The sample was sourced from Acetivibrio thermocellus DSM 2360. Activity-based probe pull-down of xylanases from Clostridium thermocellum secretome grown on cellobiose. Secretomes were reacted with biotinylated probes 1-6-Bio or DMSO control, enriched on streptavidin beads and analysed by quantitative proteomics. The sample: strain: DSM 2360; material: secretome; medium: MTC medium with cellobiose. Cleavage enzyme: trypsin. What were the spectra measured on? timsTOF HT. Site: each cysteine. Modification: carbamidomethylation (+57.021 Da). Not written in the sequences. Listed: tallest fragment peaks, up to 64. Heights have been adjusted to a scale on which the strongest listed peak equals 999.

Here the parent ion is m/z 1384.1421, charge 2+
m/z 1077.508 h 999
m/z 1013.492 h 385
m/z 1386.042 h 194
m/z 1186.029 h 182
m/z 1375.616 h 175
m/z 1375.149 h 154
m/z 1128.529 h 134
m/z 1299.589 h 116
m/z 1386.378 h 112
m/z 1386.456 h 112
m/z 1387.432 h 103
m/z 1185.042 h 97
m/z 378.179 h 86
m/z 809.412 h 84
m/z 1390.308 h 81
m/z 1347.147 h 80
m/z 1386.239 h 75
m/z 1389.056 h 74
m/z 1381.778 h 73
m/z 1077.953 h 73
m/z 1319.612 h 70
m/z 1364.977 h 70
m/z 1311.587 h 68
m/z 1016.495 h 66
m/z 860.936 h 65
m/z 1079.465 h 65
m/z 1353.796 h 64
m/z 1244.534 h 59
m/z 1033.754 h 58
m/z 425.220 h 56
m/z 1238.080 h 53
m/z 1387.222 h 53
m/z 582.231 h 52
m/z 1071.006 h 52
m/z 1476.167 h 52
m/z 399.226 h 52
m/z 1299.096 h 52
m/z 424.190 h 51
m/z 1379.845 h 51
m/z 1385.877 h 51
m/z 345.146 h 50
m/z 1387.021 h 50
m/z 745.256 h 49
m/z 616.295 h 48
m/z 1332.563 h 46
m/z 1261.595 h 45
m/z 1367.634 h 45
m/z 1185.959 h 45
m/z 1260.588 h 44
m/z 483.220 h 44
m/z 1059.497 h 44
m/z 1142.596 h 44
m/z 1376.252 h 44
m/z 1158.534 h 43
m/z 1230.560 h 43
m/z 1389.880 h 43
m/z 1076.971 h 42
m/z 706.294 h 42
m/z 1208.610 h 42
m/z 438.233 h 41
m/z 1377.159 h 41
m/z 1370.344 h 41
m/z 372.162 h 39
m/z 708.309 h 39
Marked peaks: y_7 at 809.412 | y_9 at 1013.492 | y_10 at 1128.529 | y_22++ at 1185.042 | y_24++ at 1299.096 | b_4 at 399.226 | b_12 at 1208.610 | y_25-NH3++ at 1347.147 | b_5-H2O at 438.233 | b_11-H2O at 1077.508 | precursor-H2O++ at 1375.149 | precursor-NH3++ at 1375.616 | y_24++ iso1 at 1299.589
Candidates, best first:
- GLLDGVGMQSHINADMN(+0.98)GFSGIQNYK: 0.55